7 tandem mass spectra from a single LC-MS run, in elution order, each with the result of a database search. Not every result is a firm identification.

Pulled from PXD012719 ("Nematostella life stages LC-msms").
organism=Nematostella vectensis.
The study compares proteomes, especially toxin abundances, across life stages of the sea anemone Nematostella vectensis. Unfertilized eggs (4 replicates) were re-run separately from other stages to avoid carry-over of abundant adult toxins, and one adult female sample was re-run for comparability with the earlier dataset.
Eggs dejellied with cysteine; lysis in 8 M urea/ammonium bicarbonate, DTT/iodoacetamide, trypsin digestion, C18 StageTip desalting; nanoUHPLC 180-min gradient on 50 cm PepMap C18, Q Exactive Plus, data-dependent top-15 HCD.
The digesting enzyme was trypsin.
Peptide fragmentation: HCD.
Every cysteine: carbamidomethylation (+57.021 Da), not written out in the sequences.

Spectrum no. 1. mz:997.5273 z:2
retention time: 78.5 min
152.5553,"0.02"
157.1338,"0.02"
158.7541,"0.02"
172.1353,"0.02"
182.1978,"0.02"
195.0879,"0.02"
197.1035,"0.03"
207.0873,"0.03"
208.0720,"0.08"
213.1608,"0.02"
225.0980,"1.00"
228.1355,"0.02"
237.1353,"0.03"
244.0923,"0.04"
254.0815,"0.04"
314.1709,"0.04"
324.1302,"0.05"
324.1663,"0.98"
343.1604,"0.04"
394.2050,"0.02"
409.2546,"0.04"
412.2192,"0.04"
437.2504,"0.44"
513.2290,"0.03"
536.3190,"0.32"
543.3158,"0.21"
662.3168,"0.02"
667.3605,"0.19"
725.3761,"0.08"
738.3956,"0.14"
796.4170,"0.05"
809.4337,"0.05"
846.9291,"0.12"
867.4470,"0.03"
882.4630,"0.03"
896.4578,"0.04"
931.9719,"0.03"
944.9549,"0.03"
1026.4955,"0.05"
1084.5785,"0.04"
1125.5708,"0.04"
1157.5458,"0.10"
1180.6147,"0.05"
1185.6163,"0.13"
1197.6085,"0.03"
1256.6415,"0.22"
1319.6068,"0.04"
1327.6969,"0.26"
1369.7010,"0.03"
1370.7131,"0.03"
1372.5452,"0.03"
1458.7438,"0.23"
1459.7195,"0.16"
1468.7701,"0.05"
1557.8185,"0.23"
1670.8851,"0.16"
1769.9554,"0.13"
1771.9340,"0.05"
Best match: SHVIVMAATNRPNSVDVAL
Probability: 0.99
Annotation:
m/z 1084.5785: y10
m/z 1185.6163: y11
m/z 1256.6415: y12
m/z 1327.6969: y13
m/z 1458.7438: y14
m/z 1557.8185: y15
m/z 1670.8851: y16
m/z 1769.9554: y17
m/z 225.0980: b2
m/z 324.1663: b3
m/z 437.2504: b4
m/z 536.3190: b5
m/z 667.3605: b6
m/z 738.3956: b7
m/z 809.4337: b8
m/z 1180.6147: b11
m/z 846.9291: b16++
m/z 896.4578: b17++
m/z 931.9719: b18++
m/z 796.4170: y8-H2O
m/z 207.0873: b2-H2O
m/z 197.1035: a2
m/z 409.2546: a4
m/z 213.1608: int VI
m/z 237.1353: int HV
m/z 314.1709: int VDV
m/z 513.2290: int PNSVD

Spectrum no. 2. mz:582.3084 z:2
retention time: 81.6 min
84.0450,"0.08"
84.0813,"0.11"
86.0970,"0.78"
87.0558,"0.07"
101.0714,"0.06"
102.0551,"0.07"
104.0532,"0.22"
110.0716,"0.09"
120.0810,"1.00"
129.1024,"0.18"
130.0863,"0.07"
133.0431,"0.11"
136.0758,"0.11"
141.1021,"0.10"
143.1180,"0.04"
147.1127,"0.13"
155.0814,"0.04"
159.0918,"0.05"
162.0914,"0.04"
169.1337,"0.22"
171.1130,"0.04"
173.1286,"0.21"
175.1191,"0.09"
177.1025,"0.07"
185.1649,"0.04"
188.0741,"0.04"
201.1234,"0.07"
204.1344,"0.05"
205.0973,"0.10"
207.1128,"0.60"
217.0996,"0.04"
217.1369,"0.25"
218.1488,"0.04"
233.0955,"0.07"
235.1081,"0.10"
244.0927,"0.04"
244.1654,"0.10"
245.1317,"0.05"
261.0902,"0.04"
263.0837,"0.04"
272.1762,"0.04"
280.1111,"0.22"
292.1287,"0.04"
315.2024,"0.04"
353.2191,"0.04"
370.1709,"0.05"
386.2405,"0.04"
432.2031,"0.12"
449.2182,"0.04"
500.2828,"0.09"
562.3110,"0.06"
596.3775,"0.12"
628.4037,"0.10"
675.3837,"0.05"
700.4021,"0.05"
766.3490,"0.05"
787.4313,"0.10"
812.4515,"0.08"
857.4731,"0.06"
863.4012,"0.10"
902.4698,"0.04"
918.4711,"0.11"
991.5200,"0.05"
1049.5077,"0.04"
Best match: FGFSEPIAAPK
Probability: 0.95
Annotation:
m/z 147.1127: y1
m/z 244.1654: y2
m/z 315.2024: y3
m/z 386.2405: y4
m/z 596.3775: y6
m/z 812.4515: y8
m/z 205.0973: b2
m/z 129.1024: y1-H2O
m/z 130.0863: y1-NH3
m/z 177.1025: a2
m/z 292.1287: int GFS
m/z 353.2191: int PIAA
m/z 84.0450: immonium E-H2O
m/z 84.0813: immonium K-NH3
m/z 86.0970: immonium L/I
m/z 102.0551: immonium E
m/z 120.0810: immonium F

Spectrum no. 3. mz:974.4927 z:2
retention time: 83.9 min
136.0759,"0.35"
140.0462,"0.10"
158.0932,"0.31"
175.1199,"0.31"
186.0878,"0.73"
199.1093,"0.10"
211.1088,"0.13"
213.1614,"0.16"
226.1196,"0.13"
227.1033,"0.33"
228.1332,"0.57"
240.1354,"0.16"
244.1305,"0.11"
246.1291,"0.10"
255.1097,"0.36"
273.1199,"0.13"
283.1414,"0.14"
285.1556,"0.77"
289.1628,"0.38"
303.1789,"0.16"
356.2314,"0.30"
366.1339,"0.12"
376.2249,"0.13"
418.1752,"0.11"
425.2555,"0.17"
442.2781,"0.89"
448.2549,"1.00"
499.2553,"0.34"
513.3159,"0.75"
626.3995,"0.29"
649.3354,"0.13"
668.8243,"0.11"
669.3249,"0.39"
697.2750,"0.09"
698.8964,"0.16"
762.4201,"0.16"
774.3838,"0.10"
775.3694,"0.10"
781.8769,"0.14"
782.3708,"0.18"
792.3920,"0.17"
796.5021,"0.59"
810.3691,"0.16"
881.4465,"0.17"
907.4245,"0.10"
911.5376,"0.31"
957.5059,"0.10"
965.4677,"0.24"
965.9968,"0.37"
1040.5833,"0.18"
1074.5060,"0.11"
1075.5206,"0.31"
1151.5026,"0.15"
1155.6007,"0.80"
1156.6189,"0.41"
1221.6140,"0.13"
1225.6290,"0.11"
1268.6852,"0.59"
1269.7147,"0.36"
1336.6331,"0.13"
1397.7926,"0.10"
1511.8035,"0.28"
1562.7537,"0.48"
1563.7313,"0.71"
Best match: NASYDKLDEDGLIAPGIR via the M+1 peak
Probability: 0.99
Annotation:
m/z 175.1199: y1
m/z 442.2781: y4
m/z 513.3159: y5
m/z 626.3995: y6
m/z 796.5021: y8
m/z 911.5376: y9
m/z 1040.5833: y10
m/z 1155.6007: y11
m/z 1268.6852: y12
m/z 698.8964: y13++
m/z 1511.8035: y14
m/z 881.4465: y16++
m/z 186.0878: b2
m/z 273.1199: b3
m/z 792.3920: b7
m/z 907.4245: b8
m/z 1151.5026: b10
m/z 425.2555: y4-NH3
m/z 255.1097: b3-H2O
m/z 418.1752: b4-H2O
m/z 774.3838: b7-H2O
m/z 775.3694: b7-NH3
m/z 158.0932: a2
m/z 226.1196: int APG
m/z 244.1305: int DK
m/z 136.0759: immonium Y

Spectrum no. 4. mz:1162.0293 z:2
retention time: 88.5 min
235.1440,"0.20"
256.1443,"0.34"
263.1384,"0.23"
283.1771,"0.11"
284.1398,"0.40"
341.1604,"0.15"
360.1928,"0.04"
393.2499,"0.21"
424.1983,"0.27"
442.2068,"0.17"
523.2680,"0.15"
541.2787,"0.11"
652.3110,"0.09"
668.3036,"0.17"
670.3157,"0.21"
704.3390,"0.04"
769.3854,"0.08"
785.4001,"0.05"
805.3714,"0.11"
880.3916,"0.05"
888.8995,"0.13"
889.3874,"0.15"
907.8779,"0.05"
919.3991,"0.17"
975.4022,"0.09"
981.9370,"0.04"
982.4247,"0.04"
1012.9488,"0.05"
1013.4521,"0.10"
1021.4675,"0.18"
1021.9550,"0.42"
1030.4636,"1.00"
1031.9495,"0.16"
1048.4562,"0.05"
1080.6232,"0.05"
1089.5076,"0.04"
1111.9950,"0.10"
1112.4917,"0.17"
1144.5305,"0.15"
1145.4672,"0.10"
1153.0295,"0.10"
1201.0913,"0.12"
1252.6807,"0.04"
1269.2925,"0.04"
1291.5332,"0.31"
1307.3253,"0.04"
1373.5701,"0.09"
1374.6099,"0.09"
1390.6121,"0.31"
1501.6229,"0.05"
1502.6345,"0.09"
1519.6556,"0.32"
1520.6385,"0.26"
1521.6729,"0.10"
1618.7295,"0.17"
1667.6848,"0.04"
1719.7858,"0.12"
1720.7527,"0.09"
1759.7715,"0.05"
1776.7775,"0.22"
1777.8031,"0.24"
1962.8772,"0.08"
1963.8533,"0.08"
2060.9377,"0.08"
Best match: VYPWGTVEVENENHCDFVK via the M+1 peak
Probability: 0.99
Annotation:
m/z 393.2499: y3
m/z 668.3036: y5
m/z 805.3714: y6
m/z 919.3991: y7
m/z 1048.4562: y8
m/z 1291.5332: y10
m/z 1390.6121: y11
m/z 1519.6556: y12
m/z 1618.7295: y13
m/z 1719.7858: y14
m/z 1776.7775: y15
m/z 888.8995: y15++
m/z 1962.8772: y16
m/z 981.9370: y16++
m/z 1030.4636: y17++
m/z 1111.9950: y18++
m/z 263.1384: b2
m/z 360.1928: b3
m/z 704.3390: b6
m/z 907.8779: b15++
m/z 1145.4672: y9-NH3
m/z 1373.5701: y11-NH3
m/z 1501.6229: y12-H2O
m/z 1502.6345: y12-NH3
m/z 1759.7715: y15-NH3
m/z 880.3916: y15-NH3++
m/z 1021.4675: y17-H2O++
m/z 1021.9550: y17-NH3++
m/z 785.4001: b7-H2O
m/z 235.1440: a2
m/z 1153.0295: precursor-NH3++
m/z 256.1443: int PW-CO
m/z 284.1398: int PW
m/z 341.1604: int PWG
m/z 442.2068: int PWGT
m/z 541.2787: int PWGTV
m/z 670.3157: int PWGTVE
m/z 1112.4917: y18++ M+1

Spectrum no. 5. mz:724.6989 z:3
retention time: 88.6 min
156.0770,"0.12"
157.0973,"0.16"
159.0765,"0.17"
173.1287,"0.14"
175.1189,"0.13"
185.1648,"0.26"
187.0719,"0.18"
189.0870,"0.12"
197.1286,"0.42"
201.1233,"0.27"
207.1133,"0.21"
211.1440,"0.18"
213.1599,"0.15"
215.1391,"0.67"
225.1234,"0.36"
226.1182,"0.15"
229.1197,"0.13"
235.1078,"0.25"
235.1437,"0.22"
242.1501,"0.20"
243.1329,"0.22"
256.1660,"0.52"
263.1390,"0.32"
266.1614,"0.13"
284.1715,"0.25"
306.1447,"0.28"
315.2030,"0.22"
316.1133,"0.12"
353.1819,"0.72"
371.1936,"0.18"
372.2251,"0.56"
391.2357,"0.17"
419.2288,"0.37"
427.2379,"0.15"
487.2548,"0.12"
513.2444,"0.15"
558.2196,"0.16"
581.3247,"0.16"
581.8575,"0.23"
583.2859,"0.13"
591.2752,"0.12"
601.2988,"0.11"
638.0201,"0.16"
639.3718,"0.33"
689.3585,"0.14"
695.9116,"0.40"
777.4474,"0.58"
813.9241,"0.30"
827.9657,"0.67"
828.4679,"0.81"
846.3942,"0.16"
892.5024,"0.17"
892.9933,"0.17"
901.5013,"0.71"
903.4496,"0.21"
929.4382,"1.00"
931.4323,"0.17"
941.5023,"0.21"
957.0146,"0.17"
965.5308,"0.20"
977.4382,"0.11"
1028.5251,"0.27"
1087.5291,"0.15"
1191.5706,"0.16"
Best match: DAEEVPMVLVGNKCDLPQR via the M+2 peak
Probability: 0.40
Annotation:
m/z 175.1189: y1
m/z 1087.5291: y9
m/z 813.9241: y14++
m/z 187.0719: b2
m/z 316.1133: b3
m/z 159.0765: a2

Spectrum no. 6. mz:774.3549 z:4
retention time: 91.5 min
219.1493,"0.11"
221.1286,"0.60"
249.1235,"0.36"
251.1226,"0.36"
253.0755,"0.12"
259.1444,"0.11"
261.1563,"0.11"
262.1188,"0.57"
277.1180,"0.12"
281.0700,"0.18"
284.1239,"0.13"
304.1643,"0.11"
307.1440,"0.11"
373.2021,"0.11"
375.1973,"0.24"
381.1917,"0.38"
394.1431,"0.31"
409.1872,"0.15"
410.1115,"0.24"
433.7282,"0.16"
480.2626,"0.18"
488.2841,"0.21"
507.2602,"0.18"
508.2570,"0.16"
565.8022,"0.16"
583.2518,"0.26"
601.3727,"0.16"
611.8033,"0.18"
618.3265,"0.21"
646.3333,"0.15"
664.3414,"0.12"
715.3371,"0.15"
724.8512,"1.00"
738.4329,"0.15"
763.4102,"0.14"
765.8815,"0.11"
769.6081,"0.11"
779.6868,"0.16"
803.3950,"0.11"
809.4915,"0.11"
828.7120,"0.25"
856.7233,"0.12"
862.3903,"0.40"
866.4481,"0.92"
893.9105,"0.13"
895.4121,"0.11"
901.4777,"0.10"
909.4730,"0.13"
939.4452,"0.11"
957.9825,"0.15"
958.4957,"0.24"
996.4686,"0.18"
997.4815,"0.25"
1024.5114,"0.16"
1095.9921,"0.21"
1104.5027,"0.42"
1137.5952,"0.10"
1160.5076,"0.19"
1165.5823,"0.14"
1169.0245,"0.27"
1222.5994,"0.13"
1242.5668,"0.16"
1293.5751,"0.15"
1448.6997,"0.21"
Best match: GFGFVTFESENSADKACDTQYHLINNK via the M+2 peak
Probability: 0.98
Annotation:
m/z 261.1563: y2
m/z 375.1973: y3
m/z 488.2841: y4
m/z 601.3727: y5
m/z 738.4329: y6
m/z 565.8022: y9++
m/z 939.4452: y16++
m/z 996.4686: y17++
m/z 1104.5027: y19++
m/z 1169.0245: y20++
m/z 779.6868: y20+++
m/z 1242.5668: y21++
m/z 828.7120: y21+++
m/z 862.3903: y22+++
m/z 895.4121: y23+++
m/z 262.1188: b3
m/z 409.1872: b4
m/z 508.2570: b5
m/z 1095.9921: y19-NH3++
m/z 1160.5076: y20-NH3++
m/z 381.1917: a4
m/z 480.2626: a5
m/z 769.6081: precursor-NH3++++
m/z 304.1643: int GFV

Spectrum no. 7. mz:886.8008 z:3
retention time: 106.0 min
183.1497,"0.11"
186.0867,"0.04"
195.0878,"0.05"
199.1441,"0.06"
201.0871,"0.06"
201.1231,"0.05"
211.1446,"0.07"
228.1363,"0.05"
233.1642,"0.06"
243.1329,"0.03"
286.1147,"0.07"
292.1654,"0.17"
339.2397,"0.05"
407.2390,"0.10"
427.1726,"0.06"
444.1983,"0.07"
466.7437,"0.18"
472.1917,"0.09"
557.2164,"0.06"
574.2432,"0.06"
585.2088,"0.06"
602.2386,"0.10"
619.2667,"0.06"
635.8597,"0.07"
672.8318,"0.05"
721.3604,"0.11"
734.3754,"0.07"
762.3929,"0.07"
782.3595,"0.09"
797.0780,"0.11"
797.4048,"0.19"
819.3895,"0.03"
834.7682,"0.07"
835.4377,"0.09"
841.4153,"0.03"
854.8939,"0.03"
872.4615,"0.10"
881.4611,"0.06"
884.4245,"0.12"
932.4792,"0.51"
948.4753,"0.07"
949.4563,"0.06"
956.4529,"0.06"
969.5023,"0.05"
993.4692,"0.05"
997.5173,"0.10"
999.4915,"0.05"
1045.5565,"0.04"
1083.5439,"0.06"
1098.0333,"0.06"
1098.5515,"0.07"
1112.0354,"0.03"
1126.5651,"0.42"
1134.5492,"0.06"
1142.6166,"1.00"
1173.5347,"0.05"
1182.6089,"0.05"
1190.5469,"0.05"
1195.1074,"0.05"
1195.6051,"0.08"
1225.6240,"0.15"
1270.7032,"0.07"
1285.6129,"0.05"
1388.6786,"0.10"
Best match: (carb)-LLHGEQYLEVYKPLPTSGSITNR
Probability: 0.70
Annotation:
m/z 734.3754: y7
m/z 835.4377: y8
m/z 932.4792: y9
m/z 466.7437: y9++
m/z 1045.5565: y10
m/z 1142.6166: y11
m/z 1270.7032: y12
m/z 635.8597: y12++
m/z 1195.1074: y21++
m/z 797.0780: y21+++
m/z 834.7682: y22+++
m/z 407.2390: b3
m/z 721.3604: b6
m/z 884.4245: b7
m/z 997.5173: b8
m/z 1126.5651: b9
m/z 1225.6240: b10
m/z 1388.6786: b11
m/z 1098.5515: a9
m/z 183.1497: int PL-CO
m/z 195.0878: int HG
m/z 201.1231: int SI
m/z 211.1446: int PL
m/z 243.1329: int LE
m/z 292.1654: int YK
m/z 339.2397: int KPL
m/z 1195.6051: y21++ M+1